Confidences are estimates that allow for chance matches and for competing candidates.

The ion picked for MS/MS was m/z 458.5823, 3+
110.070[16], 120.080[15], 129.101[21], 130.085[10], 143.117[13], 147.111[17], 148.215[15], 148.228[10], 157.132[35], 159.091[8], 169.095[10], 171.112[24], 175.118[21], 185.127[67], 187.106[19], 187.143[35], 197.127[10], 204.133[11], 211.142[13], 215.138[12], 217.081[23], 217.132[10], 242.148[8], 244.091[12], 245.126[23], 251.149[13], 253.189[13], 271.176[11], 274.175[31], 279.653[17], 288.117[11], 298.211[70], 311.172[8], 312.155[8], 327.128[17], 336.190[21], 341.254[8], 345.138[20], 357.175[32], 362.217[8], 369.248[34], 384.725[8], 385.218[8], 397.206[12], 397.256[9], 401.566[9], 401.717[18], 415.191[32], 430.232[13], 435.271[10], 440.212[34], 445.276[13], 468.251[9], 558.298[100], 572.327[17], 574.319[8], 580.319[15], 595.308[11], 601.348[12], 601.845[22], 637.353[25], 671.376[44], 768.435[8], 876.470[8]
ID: AIHLHMPEGAIGK
Match confidence: firm
Calculated mass: 1372.7285 Da; Mass error: -2.5 ppm; Intensity explained: 29%; Bond coverage: 8 of 12; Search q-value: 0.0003
Marked peaks:
110.070 H immonium
129.101 y1-H2O
130.085 y1-NH3
147.111 y1
157.132 a2
185.127 b2
187.106 y2-NH3
204.133 y2
242.148 internal GAI
336.190 y7++
397.206 y11+++
401.717 y8++
435.271 b4
445.276 y5
572.327 b5
574.319 y6
595.308 y11++
671.376 y7

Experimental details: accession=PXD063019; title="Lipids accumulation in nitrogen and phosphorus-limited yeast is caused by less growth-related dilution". Organisms in this study: Yarrowia lipolytica and Rhodotorula toruloides. The proteins had been digested by trypsin. Precursor fragmentation: HCD.